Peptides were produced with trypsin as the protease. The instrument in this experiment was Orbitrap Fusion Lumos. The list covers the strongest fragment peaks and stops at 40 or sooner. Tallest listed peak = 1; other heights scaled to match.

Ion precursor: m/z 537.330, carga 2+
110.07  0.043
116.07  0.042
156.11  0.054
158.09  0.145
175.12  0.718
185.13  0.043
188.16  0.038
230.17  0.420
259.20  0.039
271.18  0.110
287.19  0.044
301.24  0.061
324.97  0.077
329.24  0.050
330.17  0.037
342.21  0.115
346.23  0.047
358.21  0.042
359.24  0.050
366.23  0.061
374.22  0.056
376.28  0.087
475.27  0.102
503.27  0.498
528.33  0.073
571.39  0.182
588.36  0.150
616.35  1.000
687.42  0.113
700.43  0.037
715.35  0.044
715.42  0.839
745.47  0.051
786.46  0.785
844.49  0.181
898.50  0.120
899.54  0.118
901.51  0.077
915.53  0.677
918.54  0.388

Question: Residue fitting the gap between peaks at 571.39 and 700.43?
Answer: The gap amounts to 129.04; the matching residue is glutamate (E) at residue mass 129.04.

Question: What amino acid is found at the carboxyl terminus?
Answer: Arginine, i.e. R.

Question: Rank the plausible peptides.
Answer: [TMT6plex]-GSELVALR
Confidence: very high
Close rivals: none in contention

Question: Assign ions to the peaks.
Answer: 158.09 y_1-NH3, 175.12 y_1, 185.13 internal-AL, 230.17 tag ion, 259.20 a_1, 271.18 y_2-NH3, 287.19 b_1, 330.17 internal-SEL, 342.21 y_3-NH3, 346.23 a_2, 359.24 y_3, 374.22 b_2, 475.27 a_3, 503.27 b_3, 528.33 p-H2O^2, 571.39 y_5, 588.36 a_4, 616.35 b_4, 687.42 a_5, 700.43 y_6, 715.42 b_5, 786.46 b_6, 899.54 b_7

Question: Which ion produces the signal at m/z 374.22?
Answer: It is b_2 at m/z 374.22: the first 2 residues (GS), charge 1+.

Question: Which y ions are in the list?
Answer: y1, y3, y5 and y6.